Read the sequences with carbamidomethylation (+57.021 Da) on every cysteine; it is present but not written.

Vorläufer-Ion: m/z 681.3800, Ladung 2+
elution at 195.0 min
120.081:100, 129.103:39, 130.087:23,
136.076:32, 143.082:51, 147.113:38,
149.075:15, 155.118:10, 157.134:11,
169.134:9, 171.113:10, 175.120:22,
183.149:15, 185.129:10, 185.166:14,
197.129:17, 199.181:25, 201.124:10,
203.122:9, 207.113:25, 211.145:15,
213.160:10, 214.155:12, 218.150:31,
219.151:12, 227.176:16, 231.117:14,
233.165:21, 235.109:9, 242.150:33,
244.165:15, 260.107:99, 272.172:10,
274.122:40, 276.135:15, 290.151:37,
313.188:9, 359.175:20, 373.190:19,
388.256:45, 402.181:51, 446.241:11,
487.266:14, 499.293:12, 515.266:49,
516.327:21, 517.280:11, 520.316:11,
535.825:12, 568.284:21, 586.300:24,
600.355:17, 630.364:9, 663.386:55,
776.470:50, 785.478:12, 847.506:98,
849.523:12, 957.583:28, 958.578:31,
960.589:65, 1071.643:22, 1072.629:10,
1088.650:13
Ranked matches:
1) [Carbamyl]-VMQLALFQGIAK [0.90]
Modifications: carbamylation on the N-terminus | Monoisotopic mass: 1360.7537 Da | Share of listed intensity explained: 63% | Backbone bonds with an ion: 9 of 11 | Source protein: Peptidylprolyl isomerase domain and WD repeat-containing protein 1 (PPWD1, Q96BP3) | Residues: 400-411 | Observed mass: 1360.745 Da
Annotation:
120.081: imm F
129.103: y1-H2O
130.087: y1-NH3
143.082: b1
147.113: y1
157.134: internal-LA-CO
171.113: internal-GI
185.129: internal-LA
201.124: y2-NH3
214.155: internal-QL-CO
218.150: y2
242.150: internal-QL
260.107: internal-MQ
274.122: b2
276.135: internal-FQ
313.188: internal-QLA
373.190: internal-MQL
388.256: y4
402.181: b3
446.241: internal-LFQG
499.293: y5-NH3
515.266: b4
586.300: b5
663.386: y6
776.470: y7
847.506: y8
960.589: y9
1088.650: y10

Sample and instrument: The analysed material came from Homo sapiens. Sample details: run type: fraction series; strain: HEK293; material: cells; dose: 250 µg peptide; fraction: 05. Digestion of the proteins employed trypsin. How were the ions fragmented? By HCD.